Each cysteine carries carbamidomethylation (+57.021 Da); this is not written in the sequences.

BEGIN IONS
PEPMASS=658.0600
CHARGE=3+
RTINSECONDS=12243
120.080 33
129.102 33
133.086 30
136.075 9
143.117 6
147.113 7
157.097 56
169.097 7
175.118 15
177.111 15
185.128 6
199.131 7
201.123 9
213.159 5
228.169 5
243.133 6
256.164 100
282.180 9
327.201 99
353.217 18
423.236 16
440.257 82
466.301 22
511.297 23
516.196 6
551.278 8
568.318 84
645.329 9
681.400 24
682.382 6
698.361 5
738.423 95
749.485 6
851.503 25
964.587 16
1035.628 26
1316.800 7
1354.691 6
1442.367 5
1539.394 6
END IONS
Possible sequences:
1. [+43.0058]-LVALSEPALALLGLGAPPAR, 0.90
Modified residues: carbamylation on the N-terminus
Chemical formula: C90H154N24O25
Monoisotopic mass: 1971.1517 Da
Precursor error: +3.3 ppm
Share of listed intensity explained: 82%
Source protein: Protein adenylyltransferase SelO, mitochondrial (SELENOO, Q9BVL4)
Position in protein: 95-114
What each peak is:
a1: 129.102
b1: 157.097
int(PA): 169.097
y1: 175.118
int(AL): 185.128
int(LS): 201.123
a2: 228.169
b2: 256.164
int(PAL): 282.180
b3: 327.201
int(PALA): 353.217
y4-NH3: 423.236
y4: 440.257
int(PALAL): 466.301
y5: 511.297
y6: 568.318
y7: 681.400
y8: 738.423
y9: 851.503
y10: 964.587
y11: 1035.628
y14: 1316.800

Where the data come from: The sample was taken from Homo sapiens. Experimental condition: run type: fraction series; strain: HEK293; material: cells; dose: 1 mg peptide; fraction: 01. For digestion, trypsin was used. Fragmentation used: HCD.